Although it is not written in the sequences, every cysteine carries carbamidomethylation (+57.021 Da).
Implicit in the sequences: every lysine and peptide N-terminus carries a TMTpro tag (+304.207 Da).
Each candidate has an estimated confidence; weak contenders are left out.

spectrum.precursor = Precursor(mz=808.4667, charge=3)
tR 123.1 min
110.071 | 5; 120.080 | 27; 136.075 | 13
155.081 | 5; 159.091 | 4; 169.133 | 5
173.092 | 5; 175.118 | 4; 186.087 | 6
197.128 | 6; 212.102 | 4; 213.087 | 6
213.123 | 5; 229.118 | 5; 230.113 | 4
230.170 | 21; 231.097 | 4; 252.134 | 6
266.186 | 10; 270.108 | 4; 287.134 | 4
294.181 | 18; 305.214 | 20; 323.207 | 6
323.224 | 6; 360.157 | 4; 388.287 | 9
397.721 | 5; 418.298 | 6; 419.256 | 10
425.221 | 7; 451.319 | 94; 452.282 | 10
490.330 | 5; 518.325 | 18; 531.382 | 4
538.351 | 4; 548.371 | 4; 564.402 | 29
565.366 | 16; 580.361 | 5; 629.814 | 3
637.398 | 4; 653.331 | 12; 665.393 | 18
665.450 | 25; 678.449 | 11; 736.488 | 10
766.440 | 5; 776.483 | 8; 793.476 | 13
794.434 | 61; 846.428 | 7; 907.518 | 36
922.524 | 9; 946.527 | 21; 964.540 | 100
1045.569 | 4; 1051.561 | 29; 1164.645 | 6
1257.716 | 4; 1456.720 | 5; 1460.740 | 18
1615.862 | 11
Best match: NVFELGPPVMLDAATLK (0.99)
Modified residues: only the fixed ones; Formula: C99[13C]14H185N21[15N]4O30S; Calculated monoisotopic mass: 2422.3791 Da; Precursor mass error: -0.3 ppm; Cleavages seen: 11 of 16; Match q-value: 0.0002; Protein match: Interferon-related developmental regulator 1 (Ifrd1, P19182); Species: Mus musculus; Residues whose order the peaks leave open: P7-V9, M10-A13
Interpreted peaks:
ion	m/z
F immonium	120.08
internal GP	155.08
internal PV-CO	169.13
internal AT	173.09
internal PV	197.13
internal LD	229.12
internal GPP	252.13
internal PPV	294.18
whole tag	305.21
internal MLD	360.16
b1	419.26
internal PPVM	425.22
y1	451.32
a2	490.33
b2	518.33
y2	564.40
a3	637.40
internal PPVMLD	653.33
b3	665.39
y3	665.45
y4	736.49
a4	766.44
b4	794.43
b5	907.52
b6-H2O	946.53
b6	964.54
b9	1257.72

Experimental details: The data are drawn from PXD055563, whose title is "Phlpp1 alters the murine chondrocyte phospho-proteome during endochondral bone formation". The sample under study is from Mus musculus. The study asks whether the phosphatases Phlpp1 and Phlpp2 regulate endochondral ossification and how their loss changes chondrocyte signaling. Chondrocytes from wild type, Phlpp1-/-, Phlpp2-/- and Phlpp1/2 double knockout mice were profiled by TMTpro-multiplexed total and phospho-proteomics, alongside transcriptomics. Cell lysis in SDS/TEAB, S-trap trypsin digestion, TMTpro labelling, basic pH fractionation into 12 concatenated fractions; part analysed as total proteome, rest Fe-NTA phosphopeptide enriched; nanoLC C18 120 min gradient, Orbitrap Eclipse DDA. Sample details: material: chondrocytes; extract: total protein (unenriched); fraction: 03. The protein sample was treated with trypsin for digestion.